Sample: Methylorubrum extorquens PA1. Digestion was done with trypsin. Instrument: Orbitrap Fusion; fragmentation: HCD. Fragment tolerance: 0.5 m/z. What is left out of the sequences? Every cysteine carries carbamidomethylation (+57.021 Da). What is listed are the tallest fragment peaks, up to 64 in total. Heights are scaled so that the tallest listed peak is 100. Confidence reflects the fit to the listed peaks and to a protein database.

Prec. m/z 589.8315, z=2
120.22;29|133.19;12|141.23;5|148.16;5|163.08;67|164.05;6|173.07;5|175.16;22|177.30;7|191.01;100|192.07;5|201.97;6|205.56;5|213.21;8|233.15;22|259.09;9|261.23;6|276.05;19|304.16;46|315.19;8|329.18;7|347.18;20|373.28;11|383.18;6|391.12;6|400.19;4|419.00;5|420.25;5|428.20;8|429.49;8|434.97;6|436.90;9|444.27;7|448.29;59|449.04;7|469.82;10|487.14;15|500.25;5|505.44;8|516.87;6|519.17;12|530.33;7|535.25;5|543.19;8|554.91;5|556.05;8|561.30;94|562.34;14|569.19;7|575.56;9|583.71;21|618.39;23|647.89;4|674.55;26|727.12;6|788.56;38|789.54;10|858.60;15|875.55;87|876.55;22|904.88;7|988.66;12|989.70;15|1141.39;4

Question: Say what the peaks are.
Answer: {"y1": 175.16, "y3": 347.18, "y4": 448.29, "y5": 561.30, "y6": 674.55, "y7": 788.56, "y8": 875.55, "y9": 988.66, "b1": 191.01, "b2": 304.16, "b3": 391.12, "b4": 505.44, "b5": 618.39, "y2-NH3": 259.09, "y3-H2O": 329.18, "y8-NH3": 858.60, "y8-H2O++": 429.49, "b3-H2O": 373.28, "b4-H2O": 487.14, "a1": 163.08, "y2 or a2": 276.05, "F immonium": 120.22, "y5 isotope": 562.34, "y7 isotope": 789.54, "y8 isotope": 876.55}

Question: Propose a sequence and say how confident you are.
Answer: [+43.0058]-FLSNLITATR (confidence 90%)

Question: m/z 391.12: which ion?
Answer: m/z 391.12 represents b3, namely the first 3 residues (FLS), charge 1+.

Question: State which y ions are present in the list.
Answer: y1, y3, y4, y5, y6, y7, y8 and y9.